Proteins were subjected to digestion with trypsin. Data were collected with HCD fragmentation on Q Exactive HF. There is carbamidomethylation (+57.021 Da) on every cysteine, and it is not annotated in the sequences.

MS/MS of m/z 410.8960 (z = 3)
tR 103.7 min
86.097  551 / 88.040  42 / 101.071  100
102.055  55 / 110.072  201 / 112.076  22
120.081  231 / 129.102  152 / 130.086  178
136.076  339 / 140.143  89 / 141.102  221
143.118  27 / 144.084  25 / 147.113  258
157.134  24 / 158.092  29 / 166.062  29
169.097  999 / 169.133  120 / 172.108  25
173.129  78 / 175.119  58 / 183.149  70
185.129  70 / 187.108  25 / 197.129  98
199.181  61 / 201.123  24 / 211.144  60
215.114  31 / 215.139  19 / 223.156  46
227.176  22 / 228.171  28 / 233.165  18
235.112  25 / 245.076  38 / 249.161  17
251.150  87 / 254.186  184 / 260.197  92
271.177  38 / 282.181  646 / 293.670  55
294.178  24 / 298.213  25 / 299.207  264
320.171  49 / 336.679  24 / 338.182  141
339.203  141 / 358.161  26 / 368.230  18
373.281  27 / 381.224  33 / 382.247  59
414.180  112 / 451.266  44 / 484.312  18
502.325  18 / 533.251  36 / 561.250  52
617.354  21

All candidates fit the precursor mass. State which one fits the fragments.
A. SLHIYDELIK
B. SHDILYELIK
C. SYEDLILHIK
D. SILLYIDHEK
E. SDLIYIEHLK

Answer: A

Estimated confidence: high
Peak identities: 86.097: imm(L/I), 88.040: imm(D), 102.055: imm(E), 110.072: imm(H), 129.102: y1-H2O, 130.086: y1-NH3, 136.076: imm(Y), 147.113: y1, 173.129: a2, 201.123: b2, 260.197: y2, 320.171: b3-H2O, 338.182: b3, 358.161: int DEL, 373.281: y3, 451.266: b4, 484.312: y4-H2O, 502.325: y4, 617.354: y5